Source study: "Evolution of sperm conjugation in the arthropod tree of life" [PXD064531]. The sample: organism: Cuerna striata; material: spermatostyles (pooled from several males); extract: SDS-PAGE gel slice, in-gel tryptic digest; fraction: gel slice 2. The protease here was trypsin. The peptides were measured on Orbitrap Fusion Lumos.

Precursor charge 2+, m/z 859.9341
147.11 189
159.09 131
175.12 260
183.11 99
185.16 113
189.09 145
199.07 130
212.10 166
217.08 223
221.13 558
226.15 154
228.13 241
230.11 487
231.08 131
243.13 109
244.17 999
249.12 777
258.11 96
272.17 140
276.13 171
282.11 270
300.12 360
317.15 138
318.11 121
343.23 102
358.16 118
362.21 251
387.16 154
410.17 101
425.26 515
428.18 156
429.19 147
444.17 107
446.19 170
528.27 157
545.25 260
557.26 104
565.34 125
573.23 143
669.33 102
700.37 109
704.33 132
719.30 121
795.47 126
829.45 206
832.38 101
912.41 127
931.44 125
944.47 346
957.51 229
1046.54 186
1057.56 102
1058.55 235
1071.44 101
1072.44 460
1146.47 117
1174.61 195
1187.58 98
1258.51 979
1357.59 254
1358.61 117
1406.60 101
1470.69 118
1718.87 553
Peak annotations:
147.11 → y1
244.17 → y2
343.23 → y3
1046.54 → y9
1174.61 → y10
217.08 → b2
446.19 → b4
545.25 → b5
226.15 → y2-H2O
199.07 → b2-H2O
300.12 → b3-H2O
428.18 → b4-H2O
1358.61 → b12-H2O
189.09 → a2
358.16 → int(DEL)
429.19 → int(ADEL)
444.17 → int(QADE)
Call: DTTQVQFQADELVPK
Conf.: high
Neutral mass: 1717.854 Da
Order not fixed by the main ion series: D1-T2, T3-Q4, F7-L12